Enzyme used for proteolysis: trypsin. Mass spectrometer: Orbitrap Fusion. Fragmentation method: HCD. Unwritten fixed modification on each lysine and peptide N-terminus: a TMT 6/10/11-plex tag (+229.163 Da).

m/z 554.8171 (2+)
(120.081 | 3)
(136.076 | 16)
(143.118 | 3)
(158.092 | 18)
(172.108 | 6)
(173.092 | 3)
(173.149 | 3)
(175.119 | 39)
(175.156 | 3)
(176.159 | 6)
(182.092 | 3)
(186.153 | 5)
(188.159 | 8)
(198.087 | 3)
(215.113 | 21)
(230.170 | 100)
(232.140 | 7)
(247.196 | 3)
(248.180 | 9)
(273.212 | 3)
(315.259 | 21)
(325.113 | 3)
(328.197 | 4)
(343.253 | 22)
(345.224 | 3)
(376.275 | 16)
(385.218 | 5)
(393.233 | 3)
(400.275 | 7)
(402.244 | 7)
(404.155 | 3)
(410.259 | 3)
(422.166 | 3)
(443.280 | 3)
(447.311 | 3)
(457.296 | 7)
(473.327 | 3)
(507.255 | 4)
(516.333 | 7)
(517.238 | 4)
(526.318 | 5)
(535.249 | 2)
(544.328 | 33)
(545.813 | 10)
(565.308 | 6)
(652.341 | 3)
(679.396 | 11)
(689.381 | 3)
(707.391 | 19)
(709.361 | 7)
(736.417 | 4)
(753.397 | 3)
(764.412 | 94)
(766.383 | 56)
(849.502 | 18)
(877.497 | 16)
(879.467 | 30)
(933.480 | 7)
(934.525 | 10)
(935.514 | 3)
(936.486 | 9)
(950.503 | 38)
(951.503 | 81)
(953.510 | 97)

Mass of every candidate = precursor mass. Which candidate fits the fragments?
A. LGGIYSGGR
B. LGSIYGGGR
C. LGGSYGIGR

Selected: C, LGGSYGIGR. In terms of matched b and y ions, the counts are 10 for A, 8 for B and 16 for C.

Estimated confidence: high
Interpreted peaks: whole tag 230.170; b6 764.412; y8 766.383; y1 175.119; b4 544.328; b1 343.253; y2-NH3 215.113; a1 315.259; b5 707.391; y1-NH3 158.092; a7 849.502; b7 877.497; immonium Y 136.076; a5 679.396; parent-H2O^2 545.813; b8 934.525; b3 457.296; b2 400.275; y2 232.140; y4 402.244; y7 709.361; a4 516.333; y5 565.308; b4-H2O 526.318; y4-NH3 385.218; a6 736.417; y3-NH3 328.197; y6 652.341; b5-H2O 689.381; y3 345.224